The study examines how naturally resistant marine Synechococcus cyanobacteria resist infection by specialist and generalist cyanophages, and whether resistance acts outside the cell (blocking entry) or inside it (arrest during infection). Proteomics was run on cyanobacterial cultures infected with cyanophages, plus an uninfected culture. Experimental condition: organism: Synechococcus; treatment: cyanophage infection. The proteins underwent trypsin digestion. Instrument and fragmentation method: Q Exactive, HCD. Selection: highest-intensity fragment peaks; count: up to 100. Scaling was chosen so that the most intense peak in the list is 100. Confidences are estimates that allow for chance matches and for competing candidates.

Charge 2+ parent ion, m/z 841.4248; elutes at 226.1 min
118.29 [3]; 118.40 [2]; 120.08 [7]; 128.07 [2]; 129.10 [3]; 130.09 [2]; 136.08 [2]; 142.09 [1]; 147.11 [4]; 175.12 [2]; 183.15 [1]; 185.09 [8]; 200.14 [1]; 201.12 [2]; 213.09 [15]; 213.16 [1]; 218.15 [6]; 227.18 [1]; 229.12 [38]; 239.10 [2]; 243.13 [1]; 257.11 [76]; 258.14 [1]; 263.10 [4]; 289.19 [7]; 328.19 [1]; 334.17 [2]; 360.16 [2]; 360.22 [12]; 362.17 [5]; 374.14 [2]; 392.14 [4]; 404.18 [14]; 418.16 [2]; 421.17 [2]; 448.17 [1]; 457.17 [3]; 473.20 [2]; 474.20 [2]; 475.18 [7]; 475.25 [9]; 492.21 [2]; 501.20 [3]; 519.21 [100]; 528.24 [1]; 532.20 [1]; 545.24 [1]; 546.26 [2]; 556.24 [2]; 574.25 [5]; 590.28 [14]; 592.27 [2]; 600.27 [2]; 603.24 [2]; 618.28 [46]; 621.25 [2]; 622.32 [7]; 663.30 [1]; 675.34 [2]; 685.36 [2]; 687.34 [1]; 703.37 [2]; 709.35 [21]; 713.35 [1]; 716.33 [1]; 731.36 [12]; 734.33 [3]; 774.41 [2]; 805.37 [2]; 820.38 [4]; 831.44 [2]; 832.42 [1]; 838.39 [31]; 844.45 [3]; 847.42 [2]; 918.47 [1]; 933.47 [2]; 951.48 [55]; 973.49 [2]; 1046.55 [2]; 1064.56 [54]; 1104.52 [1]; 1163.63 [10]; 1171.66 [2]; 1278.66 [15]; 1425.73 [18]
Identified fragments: y1+ 147.11 | y2+ 218.15 | y3+ 289.19 | y4+ 360.22 | y5+ 475.25 | y6+ 622.32 | y7+ 709.35 | y8+ 838.39 | y9+ 951.48 | y10+ 1064.56 | y11+ 1163.63 | y12+ 1278.66 | y13+ 1425.73 | b1+ 128.07 | b2+ 257.11 | b3+ 404.18 | b4+ 519.21 | b5+ 618.28 | b6+ 731.36 | b7+ 844.45 | b8+ 973.49 | y1-H2O+ 129.10 | y1-NH3+ 130.09 | y2-H2O+ 200.14 | y2-NH3+ 201.12 | y8-H2O+ 820.38 | y9-H2O+ 933.47 | y10-H2O+ 1046.55 | b2-H2O+ 239.10 | b4-H2O+ 501.20 | b5-H2O+ 600.27 | b6-H2O+ 713.35 | a2+ 229.12 | a5+ 590.28 | a6+ 703.37 | internal-VI 213.16 | internal-IL 227.18 | internal-LE 243.13 | internal-FD 263.10 | internal-DVI 328.19 | internal-FDV 362.17 | internal-EFD-H2O 374.14 | internal-EFD 392.14 | internal-SFDA 421.17 | immonium F 120.08
Ranking:
- [Delta:H(2)C(2)]-TEFDVILESFDAAAK | 0.90
Modifications: an acetaldehyde adduct on the N-terminus
Error: +6.2 ppm
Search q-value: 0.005
Precursor neutral mass: 1680.835 Da
Residues whose order the peaks leave open: none